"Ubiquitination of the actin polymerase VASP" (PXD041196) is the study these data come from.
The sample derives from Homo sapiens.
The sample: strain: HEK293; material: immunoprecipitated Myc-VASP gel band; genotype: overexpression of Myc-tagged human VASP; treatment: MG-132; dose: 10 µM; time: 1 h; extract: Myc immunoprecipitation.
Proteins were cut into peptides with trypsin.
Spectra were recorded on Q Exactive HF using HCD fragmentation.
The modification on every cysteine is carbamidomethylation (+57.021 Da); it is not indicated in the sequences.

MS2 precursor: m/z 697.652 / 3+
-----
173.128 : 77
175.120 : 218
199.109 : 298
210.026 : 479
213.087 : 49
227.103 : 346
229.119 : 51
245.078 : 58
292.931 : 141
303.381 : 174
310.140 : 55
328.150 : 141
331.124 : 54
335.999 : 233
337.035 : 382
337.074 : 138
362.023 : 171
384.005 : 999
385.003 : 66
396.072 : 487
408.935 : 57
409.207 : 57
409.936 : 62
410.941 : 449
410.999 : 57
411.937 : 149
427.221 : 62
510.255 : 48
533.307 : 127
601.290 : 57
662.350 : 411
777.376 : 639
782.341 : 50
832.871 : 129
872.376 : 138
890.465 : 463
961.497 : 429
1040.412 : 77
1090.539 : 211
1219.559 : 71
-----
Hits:
1. PETVTNDDEEALDEETKR, probability 0.99
Modified residues: none; Calculated monoisotopic mass: 2089.9288 Da; Share of listed intensity explained: 48%; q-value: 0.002; Precursor neutral mass: 2089.934 Da; Order not shown by the fragments: P1-E2, N6-D8, E15-K17
Ion assignments: y(1) 175.120, a(2) 199.109, b(2) 227.103, int LD 229.119, int DE 245.078, b(3)-H2O 310.140, b(3) 328.150, int TND 331.124, b(4)-H2O 409.207, b(4) 427.221, b(5)-H2O 510.255, y(4) 533.307, y(10)-H2O²⁺ 601.290, y(5) 662.350, y(6) 777.376, y(13)²⁺ 782.341, y(14)²⁺ 832.871, b(8) 872.376, y(7) 890.465, y(8) 961.497, y(9) 1090.539